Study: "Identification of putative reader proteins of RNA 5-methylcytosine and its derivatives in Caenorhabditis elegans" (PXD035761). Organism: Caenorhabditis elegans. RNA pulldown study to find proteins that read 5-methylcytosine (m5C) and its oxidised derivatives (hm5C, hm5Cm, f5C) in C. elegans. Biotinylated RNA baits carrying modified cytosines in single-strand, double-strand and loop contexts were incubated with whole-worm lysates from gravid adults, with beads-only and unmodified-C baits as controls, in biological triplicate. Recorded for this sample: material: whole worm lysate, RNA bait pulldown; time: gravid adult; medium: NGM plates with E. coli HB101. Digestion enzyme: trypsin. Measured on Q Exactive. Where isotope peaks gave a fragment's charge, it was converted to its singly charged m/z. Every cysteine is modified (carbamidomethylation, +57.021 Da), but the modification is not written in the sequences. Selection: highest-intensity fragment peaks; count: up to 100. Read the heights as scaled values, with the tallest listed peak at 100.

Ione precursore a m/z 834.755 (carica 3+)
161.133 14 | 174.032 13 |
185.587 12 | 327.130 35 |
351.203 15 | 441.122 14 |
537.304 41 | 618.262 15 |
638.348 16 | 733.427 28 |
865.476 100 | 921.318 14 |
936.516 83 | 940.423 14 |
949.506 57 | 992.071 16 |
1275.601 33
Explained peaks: {"351.203": "y3", "638.348": "y6", "865.476": "y9", "936.516": "y10", "537.304": "b5", "733.427": "b7", "949.506": "b9", "1275.601": "b12", "327.130": "int PDN"}
Suggested sequence: [-17.0265]-QKPSLPVSEPDNYQAGGLSSLFGK (confidence 90%)
PTMs: cyclisation to pyroglutamate on the N-terminus; Formula: C112H172N28O37; Explained intensity: 78%; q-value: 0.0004; Protein match: RRM domain-containing protein (rbm-34, Q95QL3); Location: 30-53; Order taken from the database: Q1-L5, P6-V7, S8-E9, P10-N12, Y13-Q14, G16-L18, S19-L21, F22-K24